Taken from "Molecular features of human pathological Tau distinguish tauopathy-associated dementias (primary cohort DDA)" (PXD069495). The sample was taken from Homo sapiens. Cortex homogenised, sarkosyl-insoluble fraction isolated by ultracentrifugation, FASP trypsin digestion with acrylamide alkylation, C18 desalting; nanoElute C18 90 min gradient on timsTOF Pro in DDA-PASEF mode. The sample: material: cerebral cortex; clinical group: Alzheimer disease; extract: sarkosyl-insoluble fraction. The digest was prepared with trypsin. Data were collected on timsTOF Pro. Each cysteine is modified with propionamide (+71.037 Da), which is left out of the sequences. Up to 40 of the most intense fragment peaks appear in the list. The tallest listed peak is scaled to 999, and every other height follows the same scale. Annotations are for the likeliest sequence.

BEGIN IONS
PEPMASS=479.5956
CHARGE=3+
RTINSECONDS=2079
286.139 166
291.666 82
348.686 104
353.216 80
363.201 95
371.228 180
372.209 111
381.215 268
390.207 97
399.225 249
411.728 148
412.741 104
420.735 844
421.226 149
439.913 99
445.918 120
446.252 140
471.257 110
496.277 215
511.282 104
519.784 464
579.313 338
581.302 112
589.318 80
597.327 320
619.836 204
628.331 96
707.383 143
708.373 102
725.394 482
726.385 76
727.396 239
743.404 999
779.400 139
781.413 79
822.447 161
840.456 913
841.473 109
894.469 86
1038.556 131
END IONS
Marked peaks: y(6) 743.404; y(6)(2+) 372.209; y(7) +P 840.456; y(7)(2+) 420.735; y(8)(2+) +T 471.257; y(9) +P 1038.556; y(9)(2+) 519.784; y(11)(2+) +SL 619.836; y(12)(3+) +P 445.918; b(3) +TPS 286.139; b(4) +L 399.225; b(5) +P 496.277; b(6) +T 597.327; b(11)(2+) 589.318; y(5)-18 628.331; y(6)-18 725.394; y(6)-17 726.385; y(6)-18(2+) 363.201; y(7)-18 822.447; y(7)-18(2+) 411.728; b(4)-18 381.215; b(6)-18 579.313; a(4) 371.228; PPTRE internal 581.302; y(12)(3+) isotope 446.252
Best match: TPSLPTPPTREP(+15.99)K
ID confidence: 35%
Lower-ranked matches: TPSLPTPP(+15.99)TREPK (25%)